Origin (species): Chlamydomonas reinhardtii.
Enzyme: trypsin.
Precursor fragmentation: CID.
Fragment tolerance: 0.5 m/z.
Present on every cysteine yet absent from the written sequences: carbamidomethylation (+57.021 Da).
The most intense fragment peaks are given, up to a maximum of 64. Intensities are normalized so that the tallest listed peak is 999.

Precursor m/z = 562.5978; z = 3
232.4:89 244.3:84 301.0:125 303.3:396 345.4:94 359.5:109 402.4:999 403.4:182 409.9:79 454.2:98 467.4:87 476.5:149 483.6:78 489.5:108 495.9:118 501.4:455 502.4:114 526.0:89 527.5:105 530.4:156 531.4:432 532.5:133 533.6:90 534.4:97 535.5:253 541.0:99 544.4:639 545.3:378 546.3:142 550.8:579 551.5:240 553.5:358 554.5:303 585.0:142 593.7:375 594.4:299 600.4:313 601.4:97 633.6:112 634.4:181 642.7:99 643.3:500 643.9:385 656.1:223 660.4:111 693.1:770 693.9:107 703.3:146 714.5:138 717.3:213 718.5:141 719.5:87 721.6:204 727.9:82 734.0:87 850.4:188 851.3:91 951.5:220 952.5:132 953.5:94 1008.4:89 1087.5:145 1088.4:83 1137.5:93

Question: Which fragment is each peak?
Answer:
* 232.4 = y2
* 345.4 = y3
* 359.5 = y7^2
* 402.4 = y4
* 403.4 = y4 iso1
* 409.9 = y8^2
* 483.6 = y9^2
* 531.4 = y5
* 532.5 = y5 iso1
* 660.4 = y6
* 703.3 = b6-H2O
* 714.5 = y13^2
* 717.3 = y7
* 721.6 = b6
* 727.9 = b13^2

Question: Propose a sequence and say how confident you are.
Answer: EEPHVEFTGEEGLGR
ID confidence: very strong

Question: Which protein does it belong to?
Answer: Splicing factor 3a, subunit 3 (CHLRE_06g297750v5, A0A2K3DQQ7), residues 117 to 131.